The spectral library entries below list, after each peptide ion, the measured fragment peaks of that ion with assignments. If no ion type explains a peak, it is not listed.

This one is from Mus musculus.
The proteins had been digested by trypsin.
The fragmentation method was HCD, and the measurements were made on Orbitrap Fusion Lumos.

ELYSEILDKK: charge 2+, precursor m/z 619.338
129.10  63 <y1-H2O+>; 130.09  25 <y1-NH3+>; 136.08  64 <immonium Y>; 147.11  63 <y1+>; 215.14  100 <a2+>; 225.12  17 <b2-H2O+>; 243.13  48 <b2+>; 275.21  49 <y2+>; 390.24  19 <y3+>; 498.27  41 <y8++>;
503.32  16 <y4+>; 554.81  14 <y9++>; 610.33  91 <p-H2O++>; 616.41  28 <y5+>; 745.44  29 <y6+>; 832.48  92 <y7+>; 995.54  98 <y8+>
Certainty: 0.99